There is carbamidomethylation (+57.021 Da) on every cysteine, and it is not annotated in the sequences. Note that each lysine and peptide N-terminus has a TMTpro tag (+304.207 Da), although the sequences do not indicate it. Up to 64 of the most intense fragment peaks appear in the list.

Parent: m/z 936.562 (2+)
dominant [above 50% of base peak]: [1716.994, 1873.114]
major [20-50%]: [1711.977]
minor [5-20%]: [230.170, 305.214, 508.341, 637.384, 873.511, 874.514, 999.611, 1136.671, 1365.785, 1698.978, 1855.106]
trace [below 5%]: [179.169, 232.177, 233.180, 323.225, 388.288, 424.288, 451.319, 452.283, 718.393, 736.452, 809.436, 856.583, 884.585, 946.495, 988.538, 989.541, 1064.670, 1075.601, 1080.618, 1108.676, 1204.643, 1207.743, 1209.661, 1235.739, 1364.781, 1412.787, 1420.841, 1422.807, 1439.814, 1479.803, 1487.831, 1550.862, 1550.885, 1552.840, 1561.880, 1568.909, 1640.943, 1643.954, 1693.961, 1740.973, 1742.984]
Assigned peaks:
451.32 → y1
508.34 → y2
637.38 → y3
736.45 → y4
873.51 → y5
988.54 → y6
1420.84 → y7
452.28 → b1
884.59 → b2
999.61 → b3
1136.67 → b4
1235.74 → b5
1364.78 → b6
424.29 → a1
856.58 → a2
1108.68 → a4
1207.74 → a5
305.21 → tag ion
Assignment: FKDHVEGK
Confidence: firm
Other candidates: none found
Mods: only the fixed ones
Chemical formula: C67[13C]21H141N15[15N]6O22
Matched intensity: 22%
Backbone bonds with an ion: 7 of 7
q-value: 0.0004
From protein: Aminopeptidase (NPEPPS, A0A9F2KV83)
Residues: 685-692
Organism: Python bivittatus
Observed mass: 1871.109 Da

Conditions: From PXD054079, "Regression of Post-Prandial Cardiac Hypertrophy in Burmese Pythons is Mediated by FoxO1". Source organism: Python bivittatus. Sample conditions: material: heart ventricle tissue; mixed: pooled feeding timepoints (TMT multiplex). Peptides were generated by digestion with trypsin. Instrument of acquisition: Q Exactive HF-X. Fragment m/z values are singly charged equivalents where a charge could be assigned, and as recorded otherwise.